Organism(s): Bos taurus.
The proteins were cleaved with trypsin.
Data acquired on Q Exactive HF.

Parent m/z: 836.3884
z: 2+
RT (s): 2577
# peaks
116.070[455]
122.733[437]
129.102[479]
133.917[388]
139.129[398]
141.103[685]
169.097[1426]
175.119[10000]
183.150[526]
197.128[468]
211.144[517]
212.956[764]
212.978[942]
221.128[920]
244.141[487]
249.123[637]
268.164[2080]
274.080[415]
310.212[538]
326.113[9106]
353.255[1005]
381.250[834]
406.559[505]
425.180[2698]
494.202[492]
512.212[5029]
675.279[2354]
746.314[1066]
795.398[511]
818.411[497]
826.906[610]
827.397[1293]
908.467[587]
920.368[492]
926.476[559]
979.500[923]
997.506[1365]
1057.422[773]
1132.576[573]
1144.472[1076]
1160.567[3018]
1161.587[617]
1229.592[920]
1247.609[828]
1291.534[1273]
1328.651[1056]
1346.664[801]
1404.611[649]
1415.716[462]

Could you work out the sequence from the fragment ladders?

A precursor at m/z 836.3884 with charge 2+ means a neutral mass of 1670.762 Da.

The y-ion series, read from the C-terminus, with a start of 19.018 (water plus a proton):
y1 175.119: +156.101 = R
y2 326.113: +150.994 = C(+47.98)
y3 425.180: +99.067 = V
y4 512.212: +87.032 = S
y5 675.279: +163.067 = Y
y6 746.314: +71.035 = A
y 920.368: +174.054 = a mass that would fit C(+71.04), or S + S
y 1057.422: +137.054 = H
y 1144.472: +87.050 = S
y 1291.534: +147.062 = F
y 1404.611: +113.077 = L/I
Last y -> MH+ (whole peptide): 267.16 = an unread stretch

b ladder (N-terminus first), start = proton (1.007):
b2 169.097: +168.090 = tentatively A + P, order unknown
b3 268.164: +99.067 = V
b4 381.250: +113.086 = L/I
b 926.476: +545.226 = an unread stretch
b 997.506: +71.030 = A
b 1160.567: +163.061 = Y
b 1247.609: +87.042 = S
b 1346.664: +99.055 = V
Final b -> MH+ less water: 307.09 = an unread stretch

Result: {168.090}VLFSH{174.054}AYSVC(+47.98)R, incomplete where a mass is shown. L is written for L/I.

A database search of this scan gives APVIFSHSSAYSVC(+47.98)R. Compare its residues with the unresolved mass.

- AP: calculated 168.090, observed 168.090
- SS: calculated 174.064, observed 174.054
The whole peptide comes to 1670.772 Da, against 1670.762 measured.

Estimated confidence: 90%
What each peak is:
* 141.103 = a2
* 169.097 = b2
* 175.119 = y1
* 197.128 = internal PV
* 268.164 = b3
* 310.212 = internal PVI
* 326.113 = y2
* 353.255 = a4
* 381.250 = b4
* 425.180 = y3
* 494.202 = y4-H2O
* 512.212 = y4
* 675.279 = y5
* 746.314 = y6
* 827.397 = precursor-H2O^2
* 908.467 = b9-H2O
* 920.368 = y8
* 926.476 = b9
* 979.500 = b10-H2O
* 997.506 = b10
* 1057.422 = y9
* 1132.576 = a11
* 1144.472 = y10
* 1160.567 = b11
* 1229.592 = b12-H2O
* 1247.609 = b12
* 1291.534 = y11
* 1328.651 = b13-H2O
* 1346.664 = b13
* 1404.611 = y12